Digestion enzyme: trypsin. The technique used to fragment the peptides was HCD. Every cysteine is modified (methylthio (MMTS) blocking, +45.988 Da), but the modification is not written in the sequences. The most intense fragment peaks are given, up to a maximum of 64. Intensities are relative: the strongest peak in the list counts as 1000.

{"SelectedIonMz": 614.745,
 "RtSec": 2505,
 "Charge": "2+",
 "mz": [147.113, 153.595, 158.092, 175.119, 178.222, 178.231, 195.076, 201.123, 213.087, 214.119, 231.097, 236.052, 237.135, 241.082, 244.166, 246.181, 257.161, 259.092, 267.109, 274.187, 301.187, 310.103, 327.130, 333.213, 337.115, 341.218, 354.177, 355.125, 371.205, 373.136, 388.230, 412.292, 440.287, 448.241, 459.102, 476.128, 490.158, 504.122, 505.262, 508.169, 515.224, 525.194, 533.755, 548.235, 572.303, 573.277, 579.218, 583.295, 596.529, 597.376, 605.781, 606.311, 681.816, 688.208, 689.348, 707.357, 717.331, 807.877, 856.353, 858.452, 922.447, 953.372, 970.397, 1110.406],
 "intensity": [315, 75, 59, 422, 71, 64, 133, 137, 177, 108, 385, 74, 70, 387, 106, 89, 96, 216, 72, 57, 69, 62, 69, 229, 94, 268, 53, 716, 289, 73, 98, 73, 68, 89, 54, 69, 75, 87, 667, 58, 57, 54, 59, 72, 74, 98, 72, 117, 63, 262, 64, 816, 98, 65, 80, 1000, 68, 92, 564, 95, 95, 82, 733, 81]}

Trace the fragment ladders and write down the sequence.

From precursor m/z 614.745 and charge 2+, the neutral mass comes to 1227.475 Da.

Reading the y ions from the C-terminus, with water plus a proton (19.018) as the start:
y1 147.113: +128.095 = K
y2 246.181: +99.068 = V
y3 333.213: +87.032 = S
y4 448.241: +115.028 = D
y5 505.262: +57.021 = G
y6 606.311: +101.049 = T
y7 707.357: +101.046 = T
y8 856.353: +148.996 = C(+45.99)
y9 970.397: +114.044 = N
What is left from the last y ion to MH+: 258.09 = maybe E + E

b series, N-terminal end first, starting from the mass of a proton (1.007):
b2 259.092: +258.085 = maybe E + E
b3 373.136: +114.044 = N

These steps get as far as [gap 258.085]NCTTGDSVK, leaving the gaps open.

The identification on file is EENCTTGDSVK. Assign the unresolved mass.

EE accounts for the 258.085 gap (calc. 258.085).
Whole peptide: calculated 1227.475 Da, measured 1227.475.

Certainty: 0.99
Annotation: y1 +K 147.113 | y2 +V 246.181 | y3 +S 333.213 | y4 +D 448.241 | y5 +G 505.262 | y6 +T 606.311 | y7 +T 707.357 | y8 +C 856.353 | y9 +N 970.397 | b2 +EE 259.092 | b3 +N 373.136 | y7-H2O 689.348 | y9-NH3 953.372 | b2-H2O 241.082 | b3-H2O 355.125 | b4-H2O 504.122 | a2 231.097